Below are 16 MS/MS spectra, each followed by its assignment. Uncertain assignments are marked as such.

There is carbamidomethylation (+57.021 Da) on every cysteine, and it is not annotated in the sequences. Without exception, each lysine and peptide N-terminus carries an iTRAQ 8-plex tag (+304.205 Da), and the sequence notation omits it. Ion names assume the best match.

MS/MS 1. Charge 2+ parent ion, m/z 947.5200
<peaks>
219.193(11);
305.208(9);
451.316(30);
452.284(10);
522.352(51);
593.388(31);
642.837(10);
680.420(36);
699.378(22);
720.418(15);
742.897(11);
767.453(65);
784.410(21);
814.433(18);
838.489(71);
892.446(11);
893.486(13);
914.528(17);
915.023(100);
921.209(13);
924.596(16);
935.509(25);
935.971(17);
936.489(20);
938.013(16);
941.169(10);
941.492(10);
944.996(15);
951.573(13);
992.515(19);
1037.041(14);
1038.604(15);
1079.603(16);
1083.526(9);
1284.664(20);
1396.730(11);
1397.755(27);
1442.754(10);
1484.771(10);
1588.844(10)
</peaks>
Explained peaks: 451.316: y1, 1079.603: y7, 452.284: b1, 814.433: b5, 1083.526: b8, 1442.754: b11, 893.486: b6-H2O, 915.023: parent-CH4SO++, 938.013: parent-H2O++
Proposed peptide: FGFSAPGDIVM[+15.9949]K via the M+1 peak
Confidence: 35%

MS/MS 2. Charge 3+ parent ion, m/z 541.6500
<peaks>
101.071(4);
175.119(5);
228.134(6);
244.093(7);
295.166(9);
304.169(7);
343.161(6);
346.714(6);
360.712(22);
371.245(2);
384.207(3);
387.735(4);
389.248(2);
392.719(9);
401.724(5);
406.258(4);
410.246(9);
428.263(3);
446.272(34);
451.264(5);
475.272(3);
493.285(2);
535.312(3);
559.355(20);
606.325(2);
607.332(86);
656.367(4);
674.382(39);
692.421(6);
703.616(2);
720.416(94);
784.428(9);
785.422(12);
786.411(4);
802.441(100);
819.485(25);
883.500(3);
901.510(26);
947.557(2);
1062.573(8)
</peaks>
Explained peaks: 175.119: y1, 389.248: y3, 446.272: y4, 559.355: y5, 674.382: y6, 802.441: y7, 401.724: y7++, 901.510: y8, 451.264: y8++, 406.258: b1, 493.285: b2, 607.332: b3, 720.416: b4, 819.485: b5, 1062.573: b7, 371.245: y3-H2O, 428.263: y4-H2O, 656.367: y6-H2O, 784.428: y7-H2O, 785.422: y7-NH3, 392.719: y7-H2O++, 883.500: y8-H2O, 692.421: a4, 228.134: int(NI), 244.093: int(QD), 343.161: int(VQD), 101.071: immonium Q
Proposed peptide: TSNIVQDLGTLR via the M+2 peak
Confidence: 99%
Molecular formula: C62[13C]7H121N20[15N]O23 | Matched intensity: 88% | Bonds covered: 10 of 11

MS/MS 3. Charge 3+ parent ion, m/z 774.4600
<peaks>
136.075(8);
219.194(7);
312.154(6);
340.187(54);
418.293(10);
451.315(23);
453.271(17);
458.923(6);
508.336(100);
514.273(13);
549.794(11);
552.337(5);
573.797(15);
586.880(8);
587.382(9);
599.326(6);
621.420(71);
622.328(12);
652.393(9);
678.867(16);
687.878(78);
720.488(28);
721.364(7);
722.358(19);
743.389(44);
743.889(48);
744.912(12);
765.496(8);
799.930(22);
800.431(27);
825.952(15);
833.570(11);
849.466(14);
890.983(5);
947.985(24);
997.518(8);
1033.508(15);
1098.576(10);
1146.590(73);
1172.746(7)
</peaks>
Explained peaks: 451.315: y1, 508.336: y2, 621.420: y3, 720.488: y4, 833.570: y5, 1172.746: y8, 586.880: y8++, 722.358: b4, 1033.508: b7, 1146.590: b8, 312.154: int(PVD), 340.187: int(PLE), 453.271: int(LPLE), 552.337: int(PLELV), 587.382: y8++ M+1
Proposed peptide: DNSTPVDLPLELVLGK via the M+3 peak
Confidence: 99%
Molecular formula: C90[13C]14H176N24[15N]2O32 | Matched intensity: 51% | Bonds covered: 8 of 15

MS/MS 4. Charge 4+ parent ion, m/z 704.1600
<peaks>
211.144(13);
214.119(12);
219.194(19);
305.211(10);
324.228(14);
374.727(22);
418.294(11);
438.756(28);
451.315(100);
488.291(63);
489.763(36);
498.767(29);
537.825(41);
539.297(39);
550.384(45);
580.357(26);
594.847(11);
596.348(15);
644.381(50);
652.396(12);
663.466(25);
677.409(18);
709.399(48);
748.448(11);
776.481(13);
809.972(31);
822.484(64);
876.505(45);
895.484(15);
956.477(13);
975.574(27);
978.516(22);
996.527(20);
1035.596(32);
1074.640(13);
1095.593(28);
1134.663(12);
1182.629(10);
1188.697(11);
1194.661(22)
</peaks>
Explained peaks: 451.315: y1, 550.384: y2, 663.466: y3, 1182.629: y8, 809.972: y12++, 652.396: b3, 895.484: b5, 996.527: b6, 1095.593: b7, 1194.661: b8, 978.516: b6-H2O, 324.228: int(PIL), 305.211: intact tag
Proposed peptide: AYLDQTVVPILLDGM[+15.9949]AELVK via the M+1 peak
Confidence: 90%
Molecular formula: C114[13C]14H214N28[15N]2O37S | Matched intensity: 33% | Bonds covered: 9 of 19

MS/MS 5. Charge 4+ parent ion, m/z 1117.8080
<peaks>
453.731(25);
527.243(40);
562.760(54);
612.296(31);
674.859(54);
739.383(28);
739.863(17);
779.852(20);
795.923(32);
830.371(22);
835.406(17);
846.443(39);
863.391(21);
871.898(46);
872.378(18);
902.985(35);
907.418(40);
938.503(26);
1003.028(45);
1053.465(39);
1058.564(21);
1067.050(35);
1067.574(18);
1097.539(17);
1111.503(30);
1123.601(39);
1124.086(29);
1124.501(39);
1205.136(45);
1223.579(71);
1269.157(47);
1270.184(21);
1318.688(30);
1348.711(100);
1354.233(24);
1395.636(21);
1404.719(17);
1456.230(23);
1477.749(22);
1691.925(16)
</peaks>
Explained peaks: 1348.711: y9, 674.859: y9++, 1477.749: y10, 739.383: y10++, 795.923: y11++, 846.443: y12++, 902.985: y13++, 938.503: y14++, 1003.028: y15++, 1067.050: y16++, 1123.601: y17++, 1205.136: y18++, 1269.157: y19++, 1318.688: y20++, 1404.719: y22++, 835.406: b5, 1053.465: b7, 1124.501: b8, 1223.579: b9, 1395.636: b11
Proposed peptide: SNAEEAM[+15.9949]AVGDYTTAVQYLQEAITLEPESAVNHYK via the M+1 peak
Confidence: 99%
Molecular formula: C181[13C]14H304N48[15N]2O67S | Matched intensity: 59% | Bonds covered: 18 of 34

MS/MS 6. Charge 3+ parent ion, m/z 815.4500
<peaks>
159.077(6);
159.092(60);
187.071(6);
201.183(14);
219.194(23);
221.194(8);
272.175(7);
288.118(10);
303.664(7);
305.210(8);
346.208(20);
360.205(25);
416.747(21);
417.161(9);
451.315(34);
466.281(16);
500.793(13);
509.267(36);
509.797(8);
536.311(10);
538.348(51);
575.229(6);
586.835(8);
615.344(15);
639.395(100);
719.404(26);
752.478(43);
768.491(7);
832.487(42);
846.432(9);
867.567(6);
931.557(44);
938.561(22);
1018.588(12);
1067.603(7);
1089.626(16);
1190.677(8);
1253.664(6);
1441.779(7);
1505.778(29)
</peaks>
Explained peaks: 451.315: y1, 538.348: y2, 639.395: y3, 752.478: y4, 938.561: y5, 1067.603: y6, 1253.664: y8, 509.267: b2, 719.404: b4, 832.487: b5, 931.557: b6, 1018.588: b7, 1089.626: b8, 1190.677: b9, 1505.778: b12, 768.491: b5-CH4SO, 1441.779: b12-CH4SO, 159.077: int(SA), 187.071: int(GE), 288.118: int(TGE), 417.161: int(TGEE), 159.092: immonium W, 305.210: intact tag
Proposed peptide: GM[+15.9949]PLLVSATGEEWLTSK via the M+1 peak
Confidence: 99%
Molecular formula: C95[13C]14H179N25[15N]2O33S | Matched intensity: 73% | Bonds covered: 13 of 16

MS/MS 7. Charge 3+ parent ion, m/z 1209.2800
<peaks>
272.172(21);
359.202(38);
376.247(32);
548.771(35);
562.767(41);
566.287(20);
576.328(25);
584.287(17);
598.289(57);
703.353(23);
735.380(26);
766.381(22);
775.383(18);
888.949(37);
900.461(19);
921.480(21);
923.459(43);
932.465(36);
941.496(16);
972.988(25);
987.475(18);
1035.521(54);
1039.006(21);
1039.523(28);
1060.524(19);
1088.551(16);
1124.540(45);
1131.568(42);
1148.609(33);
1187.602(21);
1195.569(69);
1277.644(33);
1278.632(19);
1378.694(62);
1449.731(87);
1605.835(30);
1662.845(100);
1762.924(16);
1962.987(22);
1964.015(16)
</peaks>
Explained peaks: 272.172: y2, 359.202: y3, 735.380: y6, 921.480: y8, 1035.521: y9, 1148.609: y10, 1277.644: y11, 1378.694: y12, 1449.731: y13, 1605.835: y15, 376.247: b1, 576.328: b3, 987.475: b6, 1124.540: b7, 562.767: b7++, 1195.569: b8, 598.289: b8++, 703.353: b10++, 775.383: b12++, 1662.845: b13, 888.949: b14++, 932.465: b15++, 1962.987: b16, 1039.006: b18++, 1088.551: b19++, 1131.568: y10-NH3, 566.287: y10-NH3++, 766.381: b12-H2O++, 923.459: b15-H2O++, 972.988: b16-H2O++
Proposed peptide: AAEYM[+15.9949]THAPLGSLNSVGGVATEINSVNYVSPR via the M+1 peak
Confidence: 99%
Molecular formula: C150[13C]7H250N43[15N]O52S | Matched intensity: 84% | Bonds covered: 22 of 31

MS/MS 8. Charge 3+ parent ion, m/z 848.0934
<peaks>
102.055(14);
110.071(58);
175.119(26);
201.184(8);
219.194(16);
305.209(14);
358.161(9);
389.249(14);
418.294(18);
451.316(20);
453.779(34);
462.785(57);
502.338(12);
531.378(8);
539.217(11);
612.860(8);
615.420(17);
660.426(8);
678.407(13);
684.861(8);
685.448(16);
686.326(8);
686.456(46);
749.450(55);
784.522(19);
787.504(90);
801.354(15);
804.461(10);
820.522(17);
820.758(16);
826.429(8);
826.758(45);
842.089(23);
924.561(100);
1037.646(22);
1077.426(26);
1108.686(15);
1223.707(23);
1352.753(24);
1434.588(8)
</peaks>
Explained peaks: 175.119: y1, 389.249: y3, 502.338: y4, 615.420: y5, 686.456: y6, 787.504: y7, 924.561: y8, 462.785: y8++, 1037.646: y9, 1108.686: y10, 1223.707: y11, 1352.753: y12, 1077.426: b6, 1434.588: b9, 453.779: y8-H2O++, 842.089: parent-H2O+++, 358.161: int(LED), 102.055: immonium E, 110.071: immonium H
Proposed peptide: YSDDM[+31.9898]ELEDAIHTALLTLR
Confidence: 85%
Molecular formula: C102[13C]7H176N27[15N]O39S | Matched intensity: 64% | Bonds covered: 12 of 18

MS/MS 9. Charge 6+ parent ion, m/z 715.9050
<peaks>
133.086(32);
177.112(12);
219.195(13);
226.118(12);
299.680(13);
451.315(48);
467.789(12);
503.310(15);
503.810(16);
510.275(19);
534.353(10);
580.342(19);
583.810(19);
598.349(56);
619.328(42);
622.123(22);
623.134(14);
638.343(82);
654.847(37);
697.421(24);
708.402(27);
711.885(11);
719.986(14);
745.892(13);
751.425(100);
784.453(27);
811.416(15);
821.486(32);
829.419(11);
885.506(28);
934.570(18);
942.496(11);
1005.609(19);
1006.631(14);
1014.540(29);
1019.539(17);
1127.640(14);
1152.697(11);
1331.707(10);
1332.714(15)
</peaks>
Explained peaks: 451.315: y1, 598.349: y2, 299.680: y2++, 697.421: y3, 784.453: y4, 885.506: y5, 1014.540: y6, 1127.640: y7, 1331.707: y9, 638.343: b3, 751.425: b4, 1019.539: b7, 534.353: y2-CH4SO, 580.342: y2-H2O, 226.118: int(PQ), 1332.714: y9 M+1
Proposed peptide: FADIPNGFAALSAIPQAGLIQIIAFIGFLETSVM[+15.9949]K via the M+2 peak
Confidence: 80%
Close rivals: FADIPNGFAALSAIPQAGLIQ[+0.9840]IIAFIGFLETSVM[+15.9949]K via the M+1 peak, 5%; FADIPNGFAALSAIPQ[+0.9840]AGLIQIIAFIGFLETSVM[+15.9949]K via the M+1 peak, 5%
The 1 Da shift has two readings: isotope or deamidation.

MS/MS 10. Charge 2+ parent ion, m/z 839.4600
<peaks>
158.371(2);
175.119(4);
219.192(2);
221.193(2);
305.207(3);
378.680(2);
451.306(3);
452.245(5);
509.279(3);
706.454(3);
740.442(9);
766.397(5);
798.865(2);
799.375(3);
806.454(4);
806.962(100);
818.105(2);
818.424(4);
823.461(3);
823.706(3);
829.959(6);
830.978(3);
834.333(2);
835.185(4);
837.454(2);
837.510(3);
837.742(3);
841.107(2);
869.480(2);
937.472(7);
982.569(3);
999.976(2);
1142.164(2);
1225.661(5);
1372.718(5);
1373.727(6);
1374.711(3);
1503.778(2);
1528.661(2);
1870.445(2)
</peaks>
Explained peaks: 175.119: y1, 740.442: y6, 869.480: y7, 982.569: y8, 1225.661: y10, 452.245: b1, 937.472: b5, 806.962: parent-CH4SO++, 829.959: parent-H2O++
Proposed peptide: M[+15.9949]GWIEPQLVQR via the M+1 peak
Confidence: 99%
Molecular formula: C68[13C]7H121N20[15N]O20S | Matched intensity: 61% | Bonds covered: 5 of 10

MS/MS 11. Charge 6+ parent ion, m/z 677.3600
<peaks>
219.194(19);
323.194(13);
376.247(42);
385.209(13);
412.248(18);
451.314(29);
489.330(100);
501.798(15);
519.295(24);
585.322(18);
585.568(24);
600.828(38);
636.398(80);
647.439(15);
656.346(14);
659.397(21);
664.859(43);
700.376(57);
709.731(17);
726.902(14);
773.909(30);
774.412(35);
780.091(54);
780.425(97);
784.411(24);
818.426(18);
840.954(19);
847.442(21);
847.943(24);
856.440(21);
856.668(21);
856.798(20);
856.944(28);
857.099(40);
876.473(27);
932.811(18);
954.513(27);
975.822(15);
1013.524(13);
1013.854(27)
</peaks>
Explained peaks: 412.248: y4++, 519.295: y6++, 600.828: y7++, 664.859: y8++, 700.376: y9++, 773.909: y10++, 847.442: y11++, 780.091: y14+++, 818.426: y15+++, 932.811: y18+++, 975.822: y19+++, 1013.524: y20+++, 376.247: b1, 489.330: b2, 636.398: b3, 656.346: y8-NH3++, 385.209: int(PSTV), 774.412: y10++ M+1, 780.425: y14+++ M+1, 847.943: y11++ M+1, 1013.854: y20+++ M+1
Proposed peptide: AIFPSTVLEDLDDPDKFFAQYVDESKR via the M+1 peak
Confidence: 95%
Molecular formula: C164[13C]21H285N42[15N]3O56 | Matched intensity: 65% | Bonds covered: 15 of 26

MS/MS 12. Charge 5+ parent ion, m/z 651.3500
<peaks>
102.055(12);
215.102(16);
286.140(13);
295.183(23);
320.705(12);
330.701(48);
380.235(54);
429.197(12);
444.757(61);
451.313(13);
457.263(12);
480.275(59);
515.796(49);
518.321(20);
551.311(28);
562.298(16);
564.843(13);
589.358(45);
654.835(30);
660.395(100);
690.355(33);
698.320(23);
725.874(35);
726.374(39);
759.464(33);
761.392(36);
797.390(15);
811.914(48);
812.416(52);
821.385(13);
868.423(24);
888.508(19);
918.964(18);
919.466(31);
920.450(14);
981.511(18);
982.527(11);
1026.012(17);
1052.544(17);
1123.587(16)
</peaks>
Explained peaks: 698.320: y6, 797.390: y7, 868.423: y8, 981.511: y9, 1052.544: y10, 1123.587: y11, 562.298: y11++, 654.835: y13++, 690.355: y14++, 725.874: y15++, 761.392: y16++, 811.914: y17++, 918.964: y19++, 1026.012: y21++, 518.321: b3, 589.358: b4, 660.395: b5, 759.464: b6, 888.508: b7, 215.102: int(VD), 286.140: int(AVD), 429.197: int(VDVD), 102.055: immonium E, 726.374: y15++ M+1, 812.416: y17++ M+1, 919.466: y19++ M+1
Proposed peptide: AAAAAVEAAAVDVDVTAAANAAALAVHEAADR via the M+2 peak
Confidence: 99%
Molecular formula: C131[13C]7H228N41[15N]O48 | Matched intensity: 64% | Bonds covered: 18 of 31

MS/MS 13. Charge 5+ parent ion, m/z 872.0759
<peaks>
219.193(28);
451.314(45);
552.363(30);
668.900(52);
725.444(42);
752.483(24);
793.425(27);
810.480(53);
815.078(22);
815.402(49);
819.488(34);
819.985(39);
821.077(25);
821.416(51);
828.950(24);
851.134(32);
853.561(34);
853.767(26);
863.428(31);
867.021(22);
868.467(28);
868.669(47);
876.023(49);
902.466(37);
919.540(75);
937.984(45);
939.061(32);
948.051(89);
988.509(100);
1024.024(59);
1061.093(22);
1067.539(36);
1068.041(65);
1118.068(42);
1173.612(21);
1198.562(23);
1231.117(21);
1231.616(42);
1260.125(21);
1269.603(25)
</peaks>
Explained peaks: 793.425: y14++, 828.950: y15++, 902.466: y16++, 937.984: y17++, 988.509: y18++, 1024.024: y19++, 1067.539: y20++, 1118.068: y21++, 1231.117: y23++, 821.077: y23+++, 668.900: b8++, 725.444: b9++, 819.488: b11++, 876.023: b12++, 919.540: b13++, 948.051: b14++, 1061.093: b16++, 810.480: b11-H2O++, 867.021: b12-H2O++, 939.061: b14-H2O++, 868.467: parent-NH3^5, 819.985: b11++ M+1, 821.416: y23+++ M+1, 868.669: parent-NH3^5 M+1, 1068.041: y20++ M+1, 1231.616: y23++ M+1
Proposed peptide: LGKSEGGVISTLSGPETSATAM[+15.9949]AGDVLIEELDRIASR via the M+1 peak
Confidence: 90%
Molecular formula: C171[13C]14H316N50[15N]2O65S | Matched intensity: 74% | Bonds covered: 14 of 36

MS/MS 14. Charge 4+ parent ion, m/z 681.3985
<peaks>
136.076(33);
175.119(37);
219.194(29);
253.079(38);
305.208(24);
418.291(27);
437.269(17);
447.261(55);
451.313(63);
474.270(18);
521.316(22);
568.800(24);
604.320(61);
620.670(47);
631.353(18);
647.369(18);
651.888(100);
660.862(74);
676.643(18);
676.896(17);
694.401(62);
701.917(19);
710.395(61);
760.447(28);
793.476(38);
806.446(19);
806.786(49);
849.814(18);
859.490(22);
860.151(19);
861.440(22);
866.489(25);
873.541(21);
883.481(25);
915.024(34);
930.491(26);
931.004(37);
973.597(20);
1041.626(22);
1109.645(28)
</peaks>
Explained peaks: 175.119: y1, 474.270: y4, 651.888: y9++, 793.476: y12++, 915.024: y15++, 447.261: b5++, 568.800: b8++, 604.320: b9++, 660.862: b10++, 710.395: b11++, 849.814: b19+++, 676.643: parent-H2O++++, 676.896: parent-NH3++++
Proposed peptide: RFGLDGGEAIVPALKDAIDR via the M+1 peak
Confidence: 90%
Molecular formula: C107[13C]14H201N33[15N]2O35 | Matched intensity: 42% | Bonds covered: 7 of 19

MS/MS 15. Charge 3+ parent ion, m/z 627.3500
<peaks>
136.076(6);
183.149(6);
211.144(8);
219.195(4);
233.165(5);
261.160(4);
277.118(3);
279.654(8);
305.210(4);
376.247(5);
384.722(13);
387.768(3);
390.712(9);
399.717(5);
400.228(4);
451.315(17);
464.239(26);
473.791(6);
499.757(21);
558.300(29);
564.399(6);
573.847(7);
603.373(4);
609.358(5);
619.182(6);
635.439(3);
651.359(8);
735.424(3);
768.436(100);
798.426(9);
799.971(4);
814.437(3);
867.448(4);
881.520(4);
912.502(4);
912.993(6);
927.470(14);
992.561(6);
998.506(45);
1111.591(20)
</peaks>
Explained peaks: 558.300: y6, 279.654: y6++, 768.436: y8, 384.722: y8++, 881.520: y9, 651.359: b4, 798.426: b5, 927.470: b6, 998.506: b7, 1111.591: b8, 183.149: int(LP-CO), 211.144: int(LP), 277.118: int(FE), 305.210: intact tag
Proposed peptide: SGTTFEALPLPGSAAR via the M+1 peak
Confidence: 90%
Molecular formula: C76[13C]7H135N22[15N]O26 | Matched intensity: 61% | Bonds covered: 6 of 15

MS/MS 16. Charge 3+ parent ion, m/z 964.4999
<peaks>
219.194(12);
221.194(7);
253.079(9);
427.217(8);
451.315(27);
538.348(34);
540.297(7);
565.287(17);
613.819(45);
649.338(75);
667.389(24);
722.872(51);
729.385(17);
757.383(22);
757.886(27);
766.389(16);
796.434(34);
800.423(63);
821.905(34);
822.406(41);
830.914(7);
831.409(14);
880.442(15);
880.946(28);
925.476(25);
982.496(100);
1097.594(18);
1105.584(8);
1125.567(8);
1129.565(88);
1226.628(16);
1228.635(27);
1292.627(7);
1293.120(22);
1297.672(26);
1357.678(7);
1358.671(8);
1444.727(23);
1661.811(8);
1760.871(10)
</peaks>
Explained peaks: 451.315: y1, 538.348: y2, 667.389: y3, 796.434: y4, 925.476: y5, 982.496: y6, 1129.565: y7, 565.287: y7++, 1228.635: y8, 1357.678: y9, 729.385: b3, 800.423: b4, 1097.594: b7, 1226.628: b8, 1297.672: b9, 1444.727: b10, 880.442: b5-NH3, 427.217: int(PSLE), 1358.671: y9 M+1
Proposed peptide: NYFAPSLEAFSEVFGEEESK via the M+3 peak
Confidence: 99%
Molecular formula: C118[13C]14H194N28[15N]2O42 | Matched intensity: 56% | Bonds covered: 15 of 19

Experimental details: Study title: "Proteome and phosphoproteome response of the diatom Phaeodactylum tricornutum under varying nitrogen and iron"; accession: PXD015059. Sample organism: Phaeodactylum tricornutum. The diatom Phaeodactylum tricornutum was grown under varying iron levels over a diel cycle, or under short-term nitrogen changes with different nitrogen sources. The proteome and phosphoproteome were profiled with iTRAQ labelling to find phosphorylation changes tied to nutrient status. The digest was prepared with trypsin. The instrument used was LTQ Orbitrap Velos.